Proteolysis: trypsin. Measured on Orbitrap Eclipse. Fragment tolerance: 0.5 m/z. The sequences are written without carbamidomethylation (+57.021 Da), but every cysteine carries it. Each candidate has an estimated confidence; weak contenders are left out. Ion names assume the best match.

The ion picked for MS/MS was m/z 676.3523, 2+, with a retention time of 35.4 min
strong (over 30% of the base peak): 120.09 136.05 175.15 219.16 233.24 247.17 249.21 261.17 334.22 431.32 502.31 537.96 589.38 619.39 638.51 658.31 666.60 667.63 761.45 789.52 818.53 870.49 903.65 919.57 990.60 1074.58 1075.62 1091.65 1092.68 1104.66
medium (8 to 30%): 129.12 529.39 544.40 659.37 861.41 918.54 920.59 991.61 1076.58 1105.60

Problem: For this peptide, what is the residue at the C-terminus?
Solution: Arginine [R].

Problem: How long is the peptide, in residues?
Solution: Residues: 13.

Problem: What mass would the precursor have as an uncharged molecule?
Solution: That works out to 1350.690 Da: (m/z − 1.00728) × 2.

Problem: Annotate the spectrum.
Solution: 175.15: y1, 431.32: y4, 502.31: y5, 589.38: y6, 789.52: y8, 903.65: y9, 990.60: y10, 1091.65: y11, 261.17: b2, 233.24: a2, 334.22: a3, 667.63: p-H2O^2, 120.09: immonium F, 991.61: y10 isotope, 1092.68: y11 isotope

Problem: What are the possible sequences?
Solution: IFTSNLSSAGAQR
How sure: confident, 99%
Also possible: none